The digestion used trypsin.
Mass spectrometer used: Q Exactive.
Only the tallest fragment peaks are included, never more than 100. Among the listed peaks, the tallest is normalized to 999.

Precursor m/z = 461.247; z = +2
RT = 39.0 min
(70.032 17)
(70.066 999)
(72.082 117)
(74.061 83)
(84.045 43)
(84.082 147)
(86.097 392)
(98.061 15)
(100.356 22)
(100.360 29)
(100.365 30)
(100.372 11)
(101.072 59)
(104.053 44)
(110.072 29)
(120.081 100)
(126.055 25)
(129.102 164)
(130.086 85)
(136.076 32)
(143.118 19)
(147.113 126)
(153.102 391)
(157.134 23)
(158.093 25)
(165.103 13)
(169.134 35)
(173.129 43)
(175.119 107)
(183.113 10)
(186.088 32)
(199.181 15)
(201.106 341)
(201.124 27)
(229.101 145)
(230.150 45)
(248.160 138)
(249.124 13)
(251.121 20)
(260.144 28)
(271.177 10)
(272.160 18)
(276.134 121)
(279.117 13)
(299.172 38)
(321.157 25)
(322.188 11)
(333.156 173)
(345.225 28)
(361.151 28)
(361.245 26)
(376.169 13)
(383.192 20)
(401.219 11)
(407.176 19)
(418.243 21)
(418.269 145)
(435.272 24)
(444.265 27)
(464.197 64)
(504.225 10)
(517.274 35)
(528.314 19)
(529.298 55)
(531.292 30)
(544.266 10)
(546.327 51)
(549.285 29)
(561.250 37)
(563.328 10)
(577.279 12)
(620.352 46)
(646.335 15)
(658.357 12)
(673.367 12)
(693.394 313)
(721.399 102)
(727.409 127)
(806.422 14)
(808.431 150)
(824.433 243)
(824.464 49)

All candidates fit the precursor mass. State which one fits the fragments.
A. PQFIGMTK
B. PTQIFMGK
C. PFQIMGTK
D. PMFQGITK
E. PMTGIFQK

Answer: D (PMFQGITK).

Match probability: 0.99
Assignments:
70.066: immonium P
74.061: immonium T
84.045: immonium Q-NH3
84.082: immonium K-NH3
86.097: immonium L/I
101.072: immonium Q
104.053: immonium M
120.081: immonium F
129.102: y1-H2O
130.086: y1-NH3
147.113: y1
158.093: internal QG-CO
186.088: internal QG
201.106: a2
201.124: y4-NH3++
229.101: b2
230.150: y2-H2O
248.160: y2
251.121: internal MF-CO
272.160: internal GIT
276.134: internal FQ
279.117: internal MF
299.172: internal QGI
333.156: internal FQG
361.245: y3
376.169: b3
407.176: internal MFQ
418.269: y4
464.197: internal MFQG
504.225: b4
528.314: y5-H2O
529.298: y5-NH3
546.327: y5
561.250: b5
693.394: y6
806.422: y7-H2O
824.433: y7